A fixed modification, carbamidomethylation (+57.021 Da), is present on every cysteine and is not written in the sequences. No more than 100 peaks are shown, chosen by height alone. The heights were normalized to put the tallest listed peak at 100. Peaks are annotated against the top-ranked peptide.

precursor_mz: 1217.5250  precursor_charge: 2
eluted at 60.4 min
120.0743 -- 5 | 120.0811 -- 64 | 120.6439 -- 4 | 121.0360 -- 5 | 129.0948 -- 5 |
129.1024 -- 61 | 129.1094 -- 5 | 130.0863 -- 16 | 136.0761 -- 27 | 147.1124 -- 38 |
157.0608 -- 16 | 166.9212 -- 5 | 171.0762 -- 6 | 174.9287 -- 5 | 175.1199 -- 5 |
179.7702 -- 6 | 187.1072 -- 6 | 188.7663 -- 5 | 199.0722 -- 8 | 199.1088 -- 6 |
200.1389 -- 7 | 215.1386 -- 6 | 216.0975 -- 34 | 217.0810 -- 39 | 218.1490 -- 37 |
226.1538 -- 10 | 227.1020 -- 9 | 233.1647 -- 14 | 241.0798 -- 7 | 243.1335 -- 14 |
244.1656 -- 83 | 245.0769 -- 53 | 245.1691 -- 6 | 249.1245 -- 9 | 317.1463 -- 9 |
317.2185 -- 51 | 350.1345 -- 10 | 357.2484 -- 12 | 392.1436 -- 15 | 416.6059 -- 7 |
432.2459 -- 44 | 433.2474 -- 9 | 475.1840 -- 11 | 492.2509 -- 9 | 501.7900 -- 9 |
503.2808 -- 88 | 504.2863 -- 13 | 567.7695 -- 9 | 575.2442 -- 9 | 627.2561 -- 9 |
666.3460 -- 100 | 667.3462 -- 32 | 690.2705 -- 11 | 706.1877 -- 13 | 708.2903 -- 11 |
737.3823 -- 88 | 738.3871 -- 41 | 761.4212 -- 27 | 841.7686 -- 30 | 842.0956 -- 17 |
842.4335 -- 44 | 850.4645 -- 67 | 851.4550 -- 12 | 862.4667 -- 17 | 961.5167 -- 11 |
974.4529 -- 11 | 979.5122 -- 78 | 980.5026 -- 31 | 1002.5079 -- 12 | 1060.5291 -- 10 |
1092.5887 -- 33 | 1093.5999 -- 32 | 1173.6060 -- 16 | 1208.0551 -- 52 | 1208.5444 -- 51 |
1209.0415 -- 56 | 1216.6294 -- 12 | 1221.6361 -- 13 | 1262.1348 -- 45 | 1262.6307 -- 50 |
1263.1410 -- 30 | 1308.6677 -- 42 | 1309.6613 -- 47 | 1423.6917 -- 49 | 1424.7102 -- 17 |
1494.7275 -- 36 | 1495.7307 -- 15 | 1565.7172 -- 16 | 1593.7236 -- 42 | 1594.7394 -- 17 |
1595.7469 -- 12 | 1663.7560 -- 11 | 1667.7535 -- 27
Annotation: 147.1124 y1 +K | 218.1490 y2 +A | 317.2185 y3 +V | 432.2459 y4 +D | 503.2808 y5 +A | 666.3460 y6 +Y | 737.3823 y7 +A | 850.4645 y8 +L | 979.5122 y9 +E | 1092.5887 y10 +I | 1221.6361 y11 +E | 1308.6677 y12 +S | 1423.6917 y13 +D | 1494.7275 y14 +A | 245.0769 b2 +DE | 392.1436 b3 +F | 708.2903 b6 +TNT | 129.1024 y1-H2O | 130.0863 y1-NH3 | 200.1389 y2-H2O | 475.1840 b4-H2O | 690.2705 b6-H2O | 217.0810 a2 | 215.1386 internal EI-CO | 216.0975 internal TN | 243.1335 internal EI | 249.1245 internal FT | 317.1463 internal TNT | 350.1345 internal YAD | 120.0811 imm(F) | 136.0761 imm(Y) | 433.2474 y4 M+1 | 504.2863 y5 M+1 | 667.3462 y6 M+1 | 738.3871 y7 M+1 | 1093.5999 y10 M+1 | 1309.6613 y12 M+1 | 1495.7307 y14 M+1
Assignment: DEFTNTCAADSEIELAYADVAK isolated at M+1 (0.65); else DEFTN[Deamidated]TCAADSEIELAYADVAK (0.25)
Source protein: Chloride intracellular channel protein 5 (CLIC5, Q9NZA1)
Organism: Homo sapiens

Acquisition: Taxon: Homo sapiens. The digest was prepared with trypsin. Fragmentation method: HCD.